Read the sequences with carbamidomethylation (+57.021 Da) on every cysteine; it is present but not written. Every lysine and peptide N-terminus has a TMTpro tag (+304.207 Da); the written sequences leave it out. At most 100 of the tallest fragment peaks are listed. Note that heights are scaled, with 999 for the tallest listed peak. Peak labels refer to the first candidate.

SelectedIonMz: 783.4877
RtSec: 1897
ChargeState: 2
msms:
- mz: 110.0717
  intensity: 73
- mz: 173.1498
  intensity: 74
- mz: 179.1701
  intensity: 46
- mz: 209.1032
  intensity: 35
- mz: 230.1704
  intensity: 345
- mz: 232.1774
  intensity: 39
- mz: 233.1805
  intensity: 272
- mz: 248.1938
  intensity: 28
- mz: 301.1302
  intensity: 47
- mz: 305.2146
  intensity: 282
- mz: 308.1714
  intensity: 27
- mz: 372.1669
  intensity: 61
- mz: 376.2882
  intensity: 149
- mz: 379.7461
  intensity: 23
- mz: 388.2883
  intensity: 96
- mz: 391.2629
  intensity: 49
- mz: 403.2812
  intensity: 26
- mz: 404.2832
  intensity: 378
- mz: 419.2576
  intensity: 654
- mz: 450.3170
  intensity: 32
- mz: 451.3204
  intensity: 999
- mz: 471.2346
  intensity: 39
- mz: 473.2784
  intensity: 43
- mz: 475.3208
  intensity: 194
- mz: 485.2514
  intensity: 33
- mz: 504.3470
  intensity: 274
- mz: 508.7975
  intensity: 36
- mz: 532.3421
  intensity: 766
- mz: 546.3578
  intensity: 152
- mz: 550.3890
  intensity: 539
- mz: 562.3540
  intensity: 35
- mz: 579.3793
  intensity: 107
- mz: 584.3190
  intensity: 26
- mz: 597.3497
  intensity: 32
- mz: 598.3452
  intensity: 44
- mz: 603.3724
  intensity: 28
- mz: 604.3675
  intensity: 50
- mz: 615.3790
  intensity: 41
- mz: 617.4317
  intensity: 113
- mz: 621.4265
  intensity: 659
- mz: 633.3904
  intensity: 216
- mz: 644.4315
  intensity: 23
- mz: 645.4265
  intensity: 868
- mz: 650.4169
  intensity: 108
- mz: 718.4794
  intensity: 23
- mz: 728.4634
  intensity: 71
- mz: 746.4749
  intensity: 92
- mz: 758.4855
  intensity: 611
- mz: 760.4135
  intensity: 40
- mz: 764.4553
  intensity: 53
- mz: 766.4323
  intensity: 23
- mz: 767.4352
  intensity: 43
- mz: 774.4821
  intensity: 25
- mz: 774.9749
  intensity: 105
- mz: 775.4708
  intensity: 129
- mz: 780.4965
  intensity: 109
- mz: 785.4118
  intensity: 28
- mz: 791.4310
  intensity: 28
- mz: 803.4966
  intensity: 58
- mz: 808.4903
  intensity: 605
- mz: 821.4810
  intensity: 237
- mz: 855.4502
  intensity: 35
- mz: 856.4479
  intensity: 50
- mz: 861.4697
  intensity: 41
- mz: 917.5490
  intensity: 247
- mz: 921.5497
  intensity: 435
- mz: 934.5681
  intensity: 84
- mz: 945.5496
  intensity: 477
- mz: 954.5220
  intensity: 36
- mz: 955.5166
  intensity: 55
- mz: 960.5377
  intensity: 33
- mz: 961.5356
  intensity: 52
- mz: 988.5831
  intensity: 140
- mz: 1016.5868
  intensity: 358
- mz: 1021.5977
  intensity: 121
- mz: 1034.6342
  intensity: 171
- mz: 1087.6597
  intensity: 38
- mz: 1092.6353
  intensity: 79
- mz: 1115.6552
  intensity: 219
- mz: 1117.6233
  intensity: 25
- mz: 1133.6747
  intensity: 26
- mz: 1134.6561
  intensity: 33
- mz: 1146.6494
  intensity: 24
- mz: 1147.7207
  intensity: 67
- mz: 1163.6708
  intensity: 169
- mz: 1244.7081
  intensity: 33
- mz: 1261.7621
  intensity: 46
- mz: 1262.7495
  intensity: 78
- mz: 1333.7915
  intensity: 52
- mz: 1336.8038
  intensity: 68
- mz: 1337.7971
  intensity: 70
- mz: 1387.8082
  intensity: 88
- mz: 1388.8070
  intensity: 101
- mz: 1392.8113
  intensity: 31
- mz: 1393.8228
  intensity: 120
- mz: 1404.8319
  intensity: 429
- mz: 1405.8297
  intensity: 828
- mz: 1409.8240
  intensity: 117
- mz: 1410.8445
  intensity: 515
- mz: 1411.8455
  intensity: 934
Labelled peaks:
451.3204  y1 +K
550.3890  y2 +V
621.4265  y3 +A
758.4855  y4 +H
379.7461  y4++
921.5497  y5 +Y
1034.6342  y6 +I
1147.7207  y7 +I
419.2576  b1 +N
532.3421  b2 +I
645.4265  b3 +I
808.4903  b4 +Y
945.5496  b5 +H
473.2784  b5++
1016.5868  b6 +A
508.7975  b6++
1115.6552  b7 +V
391.2629  a1
504.3470  a2
617.4317  a3
780.4965  a4
917.5490  a5
1087.6597  a7
774.4821  prec-H2O++
774.9749  prec-NH3++
209.1032  int HA
301.1302  int YH
308.1714  int HAV
372.1669  int YHA
471.2346  int YHAV
485.2514  int IYHA
110.0717  Imm-H
305.2146  intact tag
775.4708  prec-NH3++ iso1
Peptide call: NIIYHAVK, probability 0.70; alternatively NILYHAVK, probability 0.30
Leucine and isoleucine cannot be told apart here.
Precursor neutral mass: 1564.961 Da
Likely co-fragmented peptide: VAASIGNAQK, charge 2, m/z 783.98; its peaks: b2 475.3208, b3 546.3578, y2 579.3793, b4 633.3904, y3 650.4169, b5 746.4749, y4 764.4553, b6 803.4966, y5 821.4810, y6 934.5681, b8 988.5831, y7 1021.5977, y8 1092.6353, y9 1163.6708

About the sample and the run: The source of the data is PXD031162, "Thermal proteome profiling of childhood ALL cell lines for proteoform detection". This one is from Homo sapiens. The sample: material: cells; health: childhood B cell precursor acute lymphoblastic leukemia; extract: soluble protein after heat treatment; fraction: 57. Digestion of the proteins employed trypsin. Run on Q Exactive HF, fragmented with HCD.